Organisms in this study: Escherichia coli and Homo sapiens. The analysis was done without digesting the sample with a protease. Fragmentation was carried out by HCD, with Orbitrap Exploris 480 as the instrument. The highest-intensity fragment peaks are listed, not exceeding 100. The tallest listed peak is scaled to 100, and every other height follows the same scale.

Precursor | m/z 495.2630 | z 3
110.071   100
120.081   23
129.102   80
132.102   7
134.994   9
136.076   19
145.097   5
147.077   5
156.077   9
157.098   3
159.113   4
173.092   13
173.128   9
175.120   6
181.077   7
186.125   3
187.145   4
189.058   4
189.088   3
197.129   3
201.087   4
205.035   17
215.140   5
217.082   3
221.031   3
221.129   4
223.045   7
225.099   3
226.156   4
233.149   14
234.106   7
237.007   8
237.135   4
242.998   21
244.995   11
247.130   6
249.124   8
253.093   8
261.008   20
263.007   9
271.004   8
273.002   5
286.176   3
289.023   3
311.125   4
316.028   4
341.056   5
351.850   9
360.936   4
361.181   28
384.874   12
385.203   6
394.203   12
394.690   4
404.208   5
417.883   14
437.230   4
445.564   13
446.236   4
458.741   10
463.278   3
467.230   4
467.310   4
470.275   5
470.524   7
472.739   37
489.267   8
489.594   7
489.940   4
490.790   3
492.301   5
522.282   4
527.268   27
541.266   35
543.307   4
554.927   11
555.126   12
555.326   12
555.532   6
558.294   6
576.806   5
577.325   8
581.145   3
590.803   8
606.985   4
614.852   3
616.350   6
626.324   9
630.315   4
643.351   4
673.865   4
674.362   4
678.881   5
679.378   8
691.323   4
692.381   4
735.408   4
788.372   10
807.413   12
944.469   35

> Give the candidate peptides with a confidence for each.
HDVRVAEHHVATL, 0.99

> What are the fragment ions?
110.071: imm(H) | 132.102: y1 | 215.140: y2-H2O | 225.099: a2 | 233.149: y2 | 253.093: b2 | 286.176: y3-H2O | 404.208: b7^2 | 470.275: internal DVRV | 472.739: b8^2 | 489.267: prec-H2O^3 | 489.594: prec-NH3^3 | 541.266: b9^2 | 558.294: y10-NH3^2 | 590.803: b10^2 | 616.350: y11^2 | 626.324: b11^2 | 673.865: y12^2 | 674.362: y12^2 iso1 | 807.413: b7 | 944.469: b8

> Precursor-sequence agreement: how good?
Theoretical m/z = 495.2637, thus error = -1.3 ppm.